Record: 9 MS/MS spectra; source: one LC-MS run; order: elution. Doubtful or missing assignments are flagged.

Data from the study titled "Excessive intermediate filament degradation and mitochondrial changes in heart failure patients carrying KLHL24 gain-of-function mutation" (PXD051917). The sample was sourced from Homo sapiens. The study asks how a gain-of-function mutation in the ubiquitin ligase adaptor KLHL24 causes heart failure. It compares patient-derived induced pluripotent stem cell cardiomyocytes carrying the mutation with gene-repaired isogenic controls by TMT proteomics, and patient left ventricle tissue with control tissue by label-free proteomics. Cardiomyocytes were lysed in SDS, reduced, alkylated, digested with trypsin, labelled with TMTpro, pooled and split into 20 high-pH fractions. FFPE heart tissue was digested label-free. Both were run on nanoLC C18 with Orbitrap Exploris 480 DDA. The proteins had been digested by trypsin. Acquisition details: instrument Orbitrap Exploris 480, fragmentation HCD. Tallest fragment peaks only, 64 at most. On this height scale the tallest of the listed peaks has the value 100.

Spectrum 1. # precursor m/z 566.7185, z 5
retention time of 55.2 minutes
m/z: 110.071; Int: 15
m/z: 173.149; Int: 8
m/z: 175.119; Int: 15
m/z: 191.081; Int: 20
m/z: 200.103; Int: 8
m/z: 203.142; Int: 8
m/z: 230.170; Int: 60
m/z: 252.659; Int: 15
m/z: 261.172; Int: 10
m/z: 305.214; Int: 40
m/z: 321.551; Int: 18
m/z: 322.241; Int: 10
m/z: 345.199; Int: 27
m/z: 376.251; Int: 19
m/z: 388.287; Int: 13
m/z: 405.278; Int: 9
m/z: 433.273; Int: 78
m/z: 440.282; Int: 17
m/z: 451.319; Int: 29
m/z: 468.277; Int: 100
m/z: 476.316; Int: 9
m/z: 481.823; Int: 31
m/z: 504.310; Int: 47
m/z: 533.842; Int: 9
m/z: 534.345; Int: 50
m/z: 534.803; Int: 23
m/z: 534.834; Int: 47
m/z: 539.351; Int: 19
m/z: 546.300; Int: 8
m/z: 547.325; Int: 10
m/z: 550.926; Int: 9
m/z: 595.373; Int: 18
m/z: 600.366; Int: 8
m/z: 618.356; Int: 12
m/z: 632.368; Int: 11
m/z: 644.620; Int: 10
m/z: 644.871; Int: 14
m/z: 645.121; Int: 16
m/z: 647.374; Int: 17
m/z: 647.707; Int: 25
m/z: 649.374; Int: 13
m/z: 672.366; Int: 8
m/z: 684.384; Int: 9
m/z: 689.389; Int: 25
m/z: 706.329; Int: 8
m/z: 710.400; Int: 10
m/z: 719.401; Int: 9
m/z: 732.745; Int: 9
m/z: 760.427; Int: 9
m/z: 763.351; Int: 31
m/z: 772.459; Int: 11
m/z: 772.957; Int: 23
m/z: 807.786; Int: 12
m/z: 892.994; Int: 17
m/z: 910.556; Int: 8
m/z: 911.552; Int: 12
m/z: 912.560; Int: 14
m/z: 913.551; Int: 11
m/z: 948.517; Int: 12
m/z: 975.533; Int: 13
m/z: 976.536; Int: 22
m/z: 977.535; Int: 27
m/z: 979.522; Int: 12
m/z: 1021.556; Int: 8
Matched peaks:
- 305.214: whole tag
- 405.278: a1
- 433.273: b1
- 451.319: y1
- 476.316: a2
- 504.310: b2
- 632.368: b3
- 647.707: y12+++
- 672.366: b4-NH3
- 689.389: b4
- 760.427: b5
Peptide call: [TMTpro]-QAQGAQSTSDEK[TMTpro]RPVGQ[Deamidated]K[TMTpro] picked at isotope +1
Estimated probability: 50%
Not ruled out: [TMTpro]-QAQGAQ[Deamidated]STSDEK[TMTpro]RPVGQK[TMTpro] picked at isotope +1 - 15%; [TMTpro]-QAQGAQSTSDEK[TMTpro]RPVGQK[TMTpro] picked at isotope +2 - 5%

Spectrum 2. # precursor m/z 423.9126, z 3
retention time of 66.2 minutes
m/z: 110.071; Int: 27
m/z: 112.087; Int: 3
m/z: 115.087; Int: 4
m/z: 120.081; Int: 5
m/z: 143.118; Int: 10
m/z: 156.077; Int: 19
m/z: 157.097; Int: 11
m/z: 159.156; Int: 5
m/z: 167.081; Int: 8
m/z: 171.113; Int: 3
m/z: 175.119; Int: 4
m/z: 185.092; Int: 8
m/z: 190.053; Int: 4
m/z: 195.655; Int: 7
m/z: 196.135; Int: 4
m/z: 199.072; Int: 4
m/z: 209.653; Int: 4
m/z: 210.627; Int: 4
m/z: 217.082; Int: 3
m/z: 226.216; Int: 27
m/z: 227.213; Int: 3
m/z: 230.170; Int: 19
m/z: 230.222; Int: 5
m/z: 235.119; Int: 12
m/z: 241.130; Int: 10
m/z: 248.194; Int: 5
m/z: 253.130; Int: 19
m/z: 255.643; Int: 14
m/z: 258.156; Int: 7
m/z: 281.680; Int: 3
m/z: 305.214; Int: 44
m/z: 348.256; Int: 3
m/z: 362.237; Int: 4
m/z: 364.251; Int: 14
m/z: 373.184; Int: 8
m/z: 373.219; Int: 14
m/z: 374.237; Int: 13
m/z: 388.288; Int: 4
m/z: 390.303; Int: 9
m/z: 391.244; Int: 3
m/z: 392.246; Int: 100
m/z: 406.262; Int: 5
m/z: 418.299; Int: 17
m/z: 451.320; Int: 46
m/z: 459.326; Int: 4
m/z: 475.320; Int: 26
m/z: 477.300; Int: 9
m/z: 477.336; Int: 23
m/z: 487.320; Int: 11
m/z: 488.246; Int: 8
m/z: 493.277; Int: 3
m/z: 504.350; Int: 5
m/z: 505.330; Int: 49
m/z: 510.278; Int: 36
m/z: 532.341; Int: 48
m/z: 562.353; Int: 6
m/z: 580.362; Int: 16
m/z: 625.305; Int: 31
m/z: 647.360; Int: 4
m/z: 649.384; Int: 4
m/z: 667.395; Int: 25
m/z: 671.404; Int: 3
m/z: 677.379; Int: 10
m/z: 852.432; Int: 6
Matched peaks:
- 110.071: imm. H
- 112.087: imm. R-NH3
- 156.077: y1
- 235.119: y2-H2O
- 253.130: y2
- 255.643: y4++
- 305.214: whole tag
- 373.184: int(DTR)
- 390.303: a1
- 418.299: b1
- 475.320: b2
- 504.350: a3
- 510.278: y4
- 532.341: b3
- 625.305: y5
- 852.432: y8
Peptide call: [TMTpro]-LGGLDTRPH
Estimated probability: 99%
Not ruled out: none close
Calculated mass: 1268.7162 Da; Error: -0.2 ppm

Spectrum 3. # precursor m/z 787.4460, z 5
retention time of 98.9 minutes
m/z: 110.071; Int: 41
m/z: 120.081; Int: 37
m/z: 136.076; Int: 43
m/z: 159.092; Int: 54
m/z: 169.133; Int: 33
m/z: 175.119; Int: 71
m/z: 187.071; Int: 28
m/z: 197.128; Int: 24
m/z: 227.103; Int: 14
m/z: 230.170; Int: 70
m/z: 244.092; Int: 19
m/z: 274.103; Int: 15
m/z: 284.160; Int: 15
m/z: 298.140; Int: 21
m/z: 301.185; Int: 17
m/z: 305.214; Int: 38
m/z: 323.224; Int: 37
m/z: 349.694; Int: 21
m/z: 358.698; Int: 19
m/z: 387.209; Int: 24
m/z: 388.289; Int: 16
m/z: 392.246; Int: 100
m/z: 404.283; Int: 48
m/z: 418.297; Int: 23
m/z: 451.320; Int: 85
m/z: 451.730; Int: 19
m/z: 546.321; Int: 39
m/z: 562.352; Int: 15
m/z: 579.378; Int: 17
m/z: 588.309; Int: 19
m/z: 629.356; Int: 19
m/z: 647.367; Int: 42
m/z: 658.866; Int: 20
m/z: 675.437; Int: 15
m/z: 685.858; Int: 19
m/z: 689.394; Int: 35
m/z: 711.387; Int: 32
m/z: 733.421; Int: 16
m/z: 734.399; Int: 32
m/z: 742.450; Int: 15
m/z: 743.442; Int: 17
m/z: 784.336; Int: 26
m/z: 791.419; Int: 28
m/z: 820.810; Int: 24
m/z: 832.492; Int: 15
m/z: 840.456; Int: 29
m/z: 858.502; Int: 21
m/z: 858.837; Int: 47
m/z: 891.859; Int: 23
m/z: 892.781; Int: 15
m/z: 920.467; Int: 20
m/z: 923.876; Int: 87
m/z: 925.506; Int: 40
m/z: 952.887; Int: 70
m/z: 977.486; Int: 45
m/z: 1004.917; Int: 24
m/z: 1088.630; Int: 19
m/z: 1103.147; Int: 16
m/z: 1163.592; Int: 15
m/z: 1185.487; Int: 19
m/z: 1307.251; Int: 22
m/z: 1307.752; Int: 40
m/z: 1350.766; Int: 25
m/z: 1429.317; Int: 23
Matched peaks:
- 175.119: y1
- 244.092: int(GEG)
- 274.103: int(SGE)
- 284.160: int(VSP)
- 305.214: whole tag
- 358.698: y7-NH3++
- 392.246: b1
- 546.321: b3
- 629.356: b4-H2O
- 647.367: b4
- 733.421: y7
- 734.399: b5
- 791.419: b6
- 820.810: y20+++
- 832.492: y8
- 858.502: y21+++
- 858.837: y21+++ M+1
- 920.467: b7
- 923.876: y23+++
- 952.887: y24+++
- 977.486: b8
- 1004.917: y26+++
- 1163.592: b10
Peptide call: [TMTpro]-SPGTSGEGVSPVITVRPVNVTAEK[TMTpro]EVSTGTVLR picked at isotope +1
Estimated probability: 90%
Not ruled out: none close
Calculated mass: 3931.1875 Da

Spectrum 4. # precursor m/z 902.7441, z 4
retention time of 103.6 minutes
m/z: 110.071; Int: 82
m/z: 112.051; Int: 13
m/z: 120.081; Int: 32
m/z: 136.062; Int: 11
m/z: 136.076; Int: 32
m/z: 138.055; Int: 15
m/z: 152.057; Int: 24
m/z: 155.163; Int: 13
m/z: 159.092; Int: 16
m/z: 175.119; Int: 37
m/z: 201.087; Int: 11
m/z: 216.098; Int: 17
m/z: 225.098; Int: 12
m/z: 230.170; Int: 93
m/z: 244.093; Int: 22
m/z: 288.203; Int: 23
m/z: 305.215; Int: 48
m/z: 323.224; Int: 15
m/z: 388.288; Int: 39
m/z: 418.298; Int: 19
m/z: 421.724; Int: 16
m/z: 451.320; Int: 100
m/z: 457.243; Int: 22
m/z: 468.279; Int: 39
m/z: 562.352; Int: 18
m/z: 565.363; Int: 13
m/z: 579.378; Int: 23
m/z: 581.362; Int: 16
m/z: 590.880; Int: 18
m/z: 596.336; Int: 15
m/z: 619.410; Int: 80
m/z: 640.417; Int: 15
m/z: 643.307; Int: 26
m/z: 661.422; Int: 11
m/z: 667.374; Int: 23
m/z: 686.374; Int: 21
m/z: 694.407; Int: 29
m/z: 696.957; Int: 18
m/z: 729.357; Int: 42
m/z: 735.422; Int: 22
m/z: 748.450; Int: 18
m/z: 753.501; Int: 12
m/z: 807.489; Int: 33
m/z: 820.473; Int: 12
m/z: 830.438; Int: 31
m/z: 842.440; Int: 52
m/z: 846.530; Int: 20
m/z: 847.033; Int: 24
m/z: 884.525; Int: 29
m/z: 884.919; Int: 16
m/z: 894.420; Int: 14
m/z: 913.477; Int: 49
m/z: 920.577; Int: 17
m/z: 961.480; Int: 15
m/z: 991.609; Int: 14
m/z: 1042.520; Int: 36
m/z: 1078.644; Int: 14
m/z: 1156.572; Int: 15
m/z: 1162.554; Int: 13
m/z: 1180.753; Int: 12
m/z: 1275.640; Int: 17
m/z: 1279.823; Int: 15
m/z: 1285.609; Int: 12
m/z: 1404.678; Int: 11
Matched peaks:
- 136.076: imm. Y
- 216.098: int(AGS)
- 305.215: whole tag
- 451.320: y1
- 468.279: b1
- 590.880: y5++
- 619.410: y3
- 640.417: y6++
- 661.422: int(VK[TMTpro]E)
- 696.957: y7++
- 729.357: b3
- 748.450: y4
- 753.501: y8++
- 842.440: b4
- 846.530: y10++
- 847.033: y10++ M+1
- 913.477: b5
- 1042.520: b6
- 1156.572: b7
- 1180.753: y5
- 1279.823: y6
- 1285.609: b8
Peptide call: [TMTpro]-YTC[Carbamidomethyl]LAENEAGSQTSVGELIVK[TMTpro]EPAK[TMTpro] picked at isotope +1
Estimated probability: 99%
Not ruled out: none close
Calculated mass: 3605.9432 Da

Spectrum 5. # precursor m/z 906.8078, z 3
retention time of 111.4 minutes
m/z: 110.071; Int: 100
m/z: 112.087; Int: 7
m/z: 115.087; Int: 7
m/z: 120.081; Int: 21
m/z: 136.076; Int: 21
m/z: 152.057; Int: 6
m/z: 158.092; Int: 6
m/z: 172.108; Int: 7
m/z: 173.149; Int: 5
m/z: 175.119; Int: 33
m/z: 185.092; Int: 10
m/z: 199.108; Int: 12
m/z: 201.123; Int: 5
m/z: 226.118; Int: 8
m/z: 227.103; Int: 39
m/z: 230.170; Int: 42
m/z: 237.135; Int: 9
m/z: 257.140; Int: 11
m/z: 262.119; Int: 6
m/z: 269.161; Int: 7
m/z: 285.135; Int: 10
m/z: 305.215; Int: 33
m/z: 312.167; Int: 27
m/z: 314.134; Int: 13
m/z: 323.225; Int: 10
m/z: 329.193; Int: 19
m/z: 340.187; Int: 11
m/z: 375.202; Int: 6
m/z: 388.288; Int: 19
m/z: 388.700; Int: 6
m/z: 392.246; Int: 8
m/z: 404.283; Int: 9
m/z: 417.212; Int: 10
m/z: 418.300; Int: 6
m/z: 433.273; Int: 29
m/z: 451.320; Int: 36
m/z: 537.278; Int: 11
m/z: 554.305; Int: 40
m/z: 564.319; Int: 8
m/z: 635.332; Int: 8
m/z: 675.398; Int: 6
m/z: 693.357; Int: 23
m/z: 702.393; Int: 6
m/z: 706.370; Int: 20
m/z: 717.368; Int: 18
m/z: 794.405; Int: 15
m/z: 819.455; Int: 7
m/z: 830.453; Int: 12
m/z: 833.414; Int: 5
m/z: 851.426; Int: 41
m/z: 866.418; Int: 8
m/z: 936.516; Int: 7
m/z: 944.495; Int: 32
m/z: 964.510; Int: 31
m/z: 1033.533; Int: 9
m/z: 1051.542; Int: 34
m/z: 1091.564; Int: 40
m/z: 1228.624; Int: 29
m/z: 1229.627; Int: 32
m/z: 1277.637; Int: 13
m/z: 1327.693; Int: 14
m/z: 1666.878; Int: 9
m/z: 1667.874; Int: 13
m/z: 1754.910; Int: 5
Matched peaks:
- 110.071: imm. H
- 112.087: imm. R-NH3
- 120.081: imm. F
- 136.076: imm. Y
- 158.092: y1-NH3
- 175.119: y1
- 185.092: int(SP)
- 199.108: int(PE-CO)
- 201.123: int(LS)
- 226.118: int(PQ)
- 227.103: int(PE)
- 237.135: int(VH)
- 257.140: int(HF-CO)
- 262.119: int(FN)
- 285.135: int(HF)
- 305.215: whole tag
- 312.167: y3-NH3
- 314.134: int(SPE)
- 329.193: y3
- 340.187: int(PEI)
- 375.202: int(FNL)
- 433.273: b1
- 537.278: y5-NH3
- 554.305: y5
- 564.319: b2
- 693.357: b3
- 717.368: y6
- 794.405: b4
- 830.453: y7
- 833.414: b5-H2O
- 851.426: b5
- 936.516: a6
- 944.495: y8
- 964.510: b6
- 1033.533: b7-H2O
- 1051.542: b7
- 1091.564: y9
- 1228.624: y10
- 1229.627: y10 M+1
- 1277.637: b9
- 1327.693: y11
- 1666.878: y14
- 1667.874: y14 M+1
Peptide call: [TMTpro]-QMETGLSPEIVHFNLYPQPGR picked at isotope +1
Estimated probability: 99%
Not ruled out: none close
Calculated mass: 2716.3968 Da

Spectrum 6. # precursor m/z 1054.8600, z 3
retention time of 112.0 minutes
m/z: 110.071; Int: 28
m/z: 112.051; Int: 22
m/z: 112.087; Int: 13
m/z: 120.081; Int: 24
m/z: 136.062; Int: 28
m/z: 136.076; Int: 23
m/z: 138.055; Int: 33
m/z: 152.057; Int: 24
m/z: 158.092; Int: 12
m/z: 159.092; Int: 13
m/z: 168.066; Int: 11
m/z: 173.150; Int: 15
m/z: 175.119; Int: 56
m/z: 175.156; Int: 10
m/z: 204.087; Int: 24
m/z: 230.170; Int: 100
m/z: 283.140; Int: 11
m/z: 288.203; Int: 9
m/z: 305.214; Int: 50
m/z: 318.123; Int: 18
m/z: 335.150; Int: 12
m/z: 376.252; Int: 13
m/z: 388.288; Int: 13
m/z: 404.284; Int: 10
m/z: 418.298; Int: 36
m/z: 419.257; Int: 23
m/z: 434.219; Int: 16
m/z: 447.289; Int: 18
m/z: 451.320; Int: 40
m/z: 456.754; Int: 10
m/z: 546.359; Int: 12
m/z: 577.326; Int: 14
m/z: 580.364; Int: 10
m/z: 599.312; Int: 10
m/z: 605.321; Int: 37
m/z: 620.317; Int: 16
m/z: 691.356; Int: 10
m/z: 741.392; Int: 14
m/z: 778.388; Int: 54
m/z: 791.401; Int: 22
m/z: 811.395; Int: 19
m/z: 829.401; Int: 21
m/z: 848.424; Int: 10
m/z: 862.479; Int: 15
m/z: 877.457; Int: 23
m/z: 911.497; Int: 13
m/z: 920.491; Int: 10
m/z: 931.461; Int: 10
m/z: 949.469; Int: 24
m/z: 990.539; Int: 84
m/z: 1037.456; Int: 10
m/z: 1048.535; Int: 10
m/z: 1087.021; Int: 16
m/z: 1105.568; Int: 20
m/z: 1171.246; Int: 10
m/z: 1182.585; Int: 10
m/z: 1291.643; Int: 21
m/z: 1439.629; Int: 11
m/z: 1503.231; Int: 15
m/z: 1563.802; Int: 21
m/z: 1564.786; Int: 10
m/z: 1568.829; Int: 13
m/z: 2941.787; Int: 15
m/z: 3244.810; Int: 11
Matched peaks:
- 112.087: imm. R-NH3
- 158.092: y1-NH3
- 159.092: imm. W
- 175.119: y1
- 305.214: whole tag
- 318.123: y2-NH3
- 335.150: y2
- 419.257: b1
- 434.219: y3
- 577.326: a3
- 605.321: b3
- 620.317: y5
- 691.356: y6
- 778.388: y7
- 791.401: b4
- 848.424: b5
- 862.479: y12++
- 877.457: y8
- 931.461: b6-H2O
- 949.469: b6
- 990.539: y9
- 1048.535: b7
- 1105.568: y10
- 1291.643: y11
Peptide call: [TMTpro]-NGEWGTVC[Carbamidomethyl]DDK[TMTpro]WDLVSASVVC[Carbamidomethyl]R picked at isotope +1
Estimated probability: 99%
Not ruled out: none close
Calculated mass: 3160.5567 Da

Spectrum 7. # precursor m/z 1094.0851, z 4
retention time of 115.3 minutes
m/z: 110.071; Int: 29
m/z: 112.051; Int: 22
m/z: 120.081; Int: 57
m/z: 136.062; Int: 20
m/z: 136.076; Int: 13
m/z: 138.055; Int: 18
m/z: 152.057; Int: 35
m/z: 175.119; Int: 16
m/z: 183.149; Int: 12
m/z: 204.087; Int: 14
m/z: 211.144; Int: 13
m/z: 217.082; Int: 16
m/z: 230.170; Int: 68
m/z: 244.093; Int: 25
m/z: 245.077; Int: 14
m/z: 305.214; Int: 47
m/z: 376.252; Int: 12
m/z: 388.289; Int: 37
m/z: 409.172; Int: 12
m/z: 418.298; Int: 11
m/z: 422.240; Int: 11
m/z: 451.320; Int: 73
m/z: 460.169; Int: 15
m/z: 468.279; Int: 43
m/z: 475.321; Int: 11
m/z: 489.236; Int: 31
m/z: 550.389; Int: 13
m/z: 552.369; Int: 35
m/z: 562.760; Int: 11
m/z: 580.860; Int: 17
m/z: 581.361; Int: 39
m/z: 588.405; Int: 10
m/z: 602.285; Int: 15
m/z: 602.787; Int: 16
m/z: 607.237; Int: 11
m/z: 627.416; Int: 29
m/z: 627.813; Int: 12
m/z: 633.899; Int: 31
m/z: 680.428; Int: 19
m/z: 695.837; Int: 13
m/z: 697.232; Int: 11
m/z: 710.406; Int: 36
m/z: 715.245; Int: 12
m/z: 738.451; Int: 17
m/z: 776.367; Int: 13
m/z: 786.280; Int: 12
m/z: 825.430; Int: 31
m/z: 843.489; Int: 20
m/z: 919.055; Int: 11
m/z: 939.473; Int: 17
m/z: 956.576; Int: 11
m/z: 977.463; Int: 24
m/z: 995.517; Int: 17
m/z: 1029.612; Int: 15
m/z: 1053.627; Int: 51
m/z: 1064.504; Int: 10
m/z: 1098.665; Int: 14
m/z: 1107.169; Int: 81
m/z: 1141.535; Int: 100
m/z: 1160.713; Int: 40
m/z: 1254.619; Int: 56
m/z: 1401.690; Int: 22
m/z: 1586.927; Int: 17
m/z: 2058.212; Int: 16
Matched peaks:
- 110.071: imm. H
- 120.081: imm. F
- 136.076: imm. Y
- 183.149: int(PL-CO)
- 211.144: int(PL)
- 217.082: int(SE)
- 245.077: int(ED)
- 305.214: whole tag
- 451.320: y1
- 468.279: b1
- 552.369: y2
- 581.361: b2
- 627.416: int(PPK[TMTpro])
- 680.428: y3
- 710.406: b3
- 738.451: y14+++
- 825.430: b4
- 843.489: y4
- 939.473: b5
- 956.576: y5
- 1053.627: y6
- 1098.665: y14-NH3++
- 1107.169: y14++
- 1141.535: b7
- 1254.619: b8
- 1401.690: b9
- 1586.927: y11
Peptide call: [TMTpro]-YLEDNSDLFSEQ[Deamidated]DVTVPPK[TMTpro]PVSLHPLYQTK[TMTpro]
Estimated probability: 50%
Not ruled out: [TMTpro]-YLEDNSDLFSEQDVTVPPK[TMTpro]PVSLHPLYQTK[TMTpro] picked at isotope +1 - 35%

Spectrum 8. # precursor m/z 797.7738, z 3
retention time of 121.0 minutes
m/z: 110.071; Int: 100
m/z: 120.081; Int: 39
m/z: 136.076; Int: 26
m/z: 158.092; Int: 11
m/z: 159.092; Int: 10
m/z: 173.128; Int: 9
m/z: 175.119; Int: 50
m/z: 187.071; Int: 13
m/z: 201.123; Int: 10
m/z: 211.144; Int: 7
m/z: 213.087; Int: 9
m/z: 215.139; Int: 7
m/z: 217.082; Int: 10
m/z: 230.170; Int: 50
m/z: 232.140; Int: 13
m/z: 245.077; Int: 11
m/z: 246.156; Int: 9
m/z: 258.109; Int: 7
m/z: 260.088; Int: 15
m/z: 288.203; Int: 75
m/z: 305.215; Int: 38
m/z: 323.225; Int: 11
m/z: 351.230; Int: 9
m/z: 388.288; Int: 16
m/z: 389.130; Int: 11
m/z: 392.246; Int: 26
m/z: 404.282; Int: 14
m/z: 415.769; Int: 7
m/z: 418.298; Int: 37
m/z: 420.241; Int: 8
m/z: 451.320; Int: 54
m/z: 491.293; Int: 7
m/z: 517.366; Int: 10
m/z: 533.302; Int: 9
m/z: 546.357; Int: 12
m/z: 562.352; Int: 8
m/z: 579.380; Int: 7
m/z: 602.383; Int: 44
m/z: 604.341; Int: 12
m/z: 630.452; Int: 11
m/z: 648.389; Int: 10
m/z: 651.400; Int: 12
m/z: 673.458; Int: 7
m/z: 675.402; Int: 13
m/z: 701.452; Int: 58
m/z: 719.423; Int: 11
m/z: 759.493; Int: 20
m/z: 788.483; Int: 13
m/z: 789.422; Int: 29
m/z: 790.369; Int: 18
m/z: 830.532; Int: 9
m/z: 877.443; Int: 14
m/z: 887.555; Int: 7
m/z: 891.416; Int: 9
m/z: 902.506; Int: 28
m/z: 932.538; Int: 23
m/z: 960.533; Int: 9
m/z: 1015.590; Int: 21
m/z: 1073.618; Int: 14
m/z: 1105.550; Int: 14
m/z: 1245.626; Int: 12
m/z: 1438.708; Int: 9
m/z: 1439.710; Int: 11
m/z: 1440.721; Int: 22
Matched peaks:
- 158.092: y1-NH3
- 175.119: y1
- 246.156: y2
- 260.088: int(SGD)
- 305.215: whole tag
- 389.130: int(SGDE)
- 392.246: b1
- 533.302: y5
- 602.383: b3
- 604.341: y6
- 673.458: a4
- 701.452: b4
- 788.483: b5
- 789.422: y8
- 902.506: y9
- 932.538: a7
- 960.533: b7
- 1015.590: y10
- 1245.626: b10-H2O
Peptide call: [TMTpro]-SPLVSGDESSLLLNAASTVAR
Estimated probability: 99%
Not ruled out: none close
Calculated mass: 2390.2978 Da; Error: +0.8 ppm

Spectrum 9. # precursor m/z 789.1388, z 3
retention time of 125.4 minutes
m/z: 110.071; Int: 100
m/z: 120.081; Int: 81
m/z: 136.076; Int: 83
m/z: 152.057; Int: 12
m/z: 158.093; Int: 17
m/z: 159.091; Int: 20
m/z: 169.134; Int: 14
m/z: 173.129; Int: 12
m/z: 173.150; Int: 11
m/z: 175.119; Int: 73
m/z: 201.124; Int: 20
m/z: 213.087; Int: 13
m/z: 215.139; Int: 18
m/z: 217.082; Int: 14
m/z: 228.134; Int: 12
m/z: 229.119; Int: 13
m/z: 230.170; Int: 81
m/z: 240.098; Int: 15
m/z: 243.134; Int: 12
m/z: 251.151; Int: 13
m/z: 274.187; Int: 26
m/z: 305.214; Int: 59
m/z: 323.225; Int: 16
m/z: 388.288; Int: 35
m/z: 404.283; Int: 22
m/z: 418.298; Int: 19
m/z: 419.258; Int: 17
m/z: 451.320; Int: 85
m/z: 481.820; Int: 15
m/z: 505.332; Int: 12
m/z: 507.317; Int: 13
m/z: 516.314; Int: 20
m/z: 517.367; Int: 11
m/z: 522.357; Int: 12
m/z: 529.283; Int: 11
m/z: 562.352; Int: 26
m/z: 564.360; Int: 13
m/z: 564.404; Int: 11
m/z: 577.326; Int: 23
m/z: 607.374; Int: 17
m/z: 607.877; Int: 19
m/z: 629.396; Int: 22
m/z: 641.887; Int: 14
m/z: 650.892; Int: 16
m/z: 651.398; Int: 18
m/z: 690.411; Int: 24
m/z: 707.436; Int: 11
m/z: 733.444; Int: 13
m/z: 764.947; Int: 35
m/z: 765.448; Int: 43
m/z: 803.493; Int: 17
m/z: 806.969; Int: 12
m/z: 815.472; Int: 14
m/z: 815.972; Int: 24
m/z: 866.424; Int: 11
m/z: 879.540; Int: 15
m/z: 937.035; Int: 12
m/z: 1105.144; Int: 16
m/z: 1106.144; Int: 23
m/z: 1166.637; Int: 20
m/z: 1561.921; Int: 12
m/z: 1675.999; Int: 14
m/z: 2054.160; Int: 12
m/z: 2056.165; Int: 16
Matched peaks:
- 158.093: y1-NH3
- 175.119: y1
- 305.214: whole tag
- 419.258: b1
- 481.820: y5++
- 577.326: b3
- 651.398: y8-H2O++
- 690.411: b4
- 803.493: b5
- 1561.921: y10
Peptide call: [TMTpro]-NASILLEELDLEK[TMTpro]LR picked at isotope +1
Estimated probability: 65%
Not ruled out: none close